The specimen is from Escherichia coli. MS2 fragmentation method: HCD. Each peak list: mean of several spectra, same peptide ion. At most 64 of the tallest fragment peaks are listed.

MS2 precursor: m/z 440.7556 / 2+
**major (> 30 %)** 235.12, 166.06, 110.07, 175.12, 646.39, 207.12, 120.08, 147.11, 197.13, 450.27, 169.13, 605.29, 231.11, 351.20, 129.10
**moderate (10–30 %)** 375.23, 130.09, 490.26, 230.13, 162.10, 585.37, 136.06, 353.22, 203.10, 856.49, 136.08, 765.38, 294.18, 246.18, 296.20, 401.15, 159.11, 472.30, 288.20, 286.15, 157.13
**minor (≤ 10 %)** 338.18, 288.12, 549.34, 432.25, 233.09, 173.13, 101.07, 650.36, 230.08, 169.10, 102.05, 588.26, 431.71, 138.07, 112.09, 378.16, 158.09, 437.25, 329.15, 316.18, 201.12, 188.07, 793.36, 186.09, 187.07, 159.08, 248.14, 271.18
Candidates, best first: {"PHPVVGFK": "confident"}
Modified residues: none; Calculated monoisotopic mass: 879.4967 Da; Matched intensity: 43%; Cleavages seen: 6 of 7; Order not fixed by the main ion series: P1-H2
Annotated peaks:
235.12,b2
110.07,imm. H
646.39,y6
207.12,a2
120.08,imm. F
147.11,y1
450.27,y4
351.20,y3
129.10,y1-H2O
130.09,y1-NH3
353.22,internal PVVG
294.18,y2
296.20,internal PVV
549.34,y5